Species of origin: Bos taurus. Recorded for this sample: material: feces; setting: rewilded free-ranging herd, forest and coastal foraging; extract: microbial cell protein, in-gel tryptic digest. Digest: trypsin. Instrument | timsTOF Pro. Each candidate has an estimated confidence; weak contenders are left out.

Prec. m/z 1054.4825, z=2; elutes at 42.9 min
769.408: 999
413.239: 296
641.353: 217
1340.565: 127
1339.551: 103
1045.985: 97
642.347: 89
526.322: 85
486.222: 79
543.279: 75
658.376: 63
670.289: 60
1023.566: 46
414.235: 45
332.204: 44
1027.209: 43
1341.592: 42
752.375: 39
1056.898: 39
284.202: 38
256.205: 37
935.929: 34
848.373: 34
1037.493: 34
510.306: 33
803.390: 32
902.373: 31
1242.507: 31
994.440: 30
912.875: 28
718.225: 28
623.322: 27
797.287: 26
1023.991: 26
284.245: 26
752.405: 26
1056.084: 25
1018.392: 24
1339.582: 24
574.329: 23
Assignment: (cam)-LLELDQPPQDDEDPDSPK (0.40)
Peak labels: 256.205 a2+; 284.202 b2+; 413.239 b3+; 486.222 int ELDQ; 526.322 b4+; 543.279 y5+; 641.353 b5+; 670.289 y12++; 752.375 b6-NH3+; 769.408 b6+; 848.373 y15++; 902.373 y8+; 912.875 y16++; 1045.985 p-NH3++; 1242.507 y11+; 1339.551 y12+; 1340.565 y12+ isotope